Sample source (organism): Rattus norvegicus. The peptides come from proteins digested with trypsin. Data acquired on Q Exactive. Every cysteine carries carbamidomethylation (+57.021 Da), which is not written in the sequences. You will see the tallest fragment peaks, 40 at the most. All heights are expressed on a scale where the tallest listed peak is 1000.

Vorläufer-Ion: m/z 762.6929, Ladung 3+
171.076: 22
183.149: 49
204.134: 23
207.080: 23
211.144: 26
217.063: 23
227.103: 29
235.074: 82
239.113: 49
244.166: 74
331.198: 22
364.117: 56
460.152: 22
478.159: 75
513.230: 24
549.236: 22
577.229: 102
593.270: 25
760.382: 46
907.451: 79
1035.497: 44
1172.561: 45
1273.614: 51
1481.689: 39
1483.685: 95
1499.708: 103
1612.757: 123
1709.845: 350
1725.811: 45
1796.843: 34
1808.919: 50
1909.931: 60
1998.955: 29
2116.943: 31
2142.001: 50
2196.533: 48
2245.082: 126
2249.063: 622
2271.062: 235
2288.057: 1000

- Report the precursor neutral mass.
  Taking the proton mass 1.00728 off the m/z and then multiplying by 3 gives 2285.057 Da.

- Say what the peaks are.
  * 244.166 = y2
* 331.198 = y3
* 760.382 = y8
* 907.451 = y9
* 1172.561 = y11
* 1273.614 = y12
* 1499.708 = y14
* 1709.845 = y16
* 1808.919 = y17
* 235.074 = b2
* 364.117 = b3
* 478.159 = b4
* 577.229 = b5
* 1481.689 = y14-H2O
* 171.076 = b2-CH4SO
* 217.063 = b2-H2O
* 460.152 = b4-H2O
* 513.230 = b5-CH4SO
* 207.080 = a2
* 549.236 = a5
* 593.270 = internal PETHQ

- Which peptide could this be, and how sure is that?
  M[Oxidation]SENVPLPETHQFGEGVSSPK
Estimated confidence: confident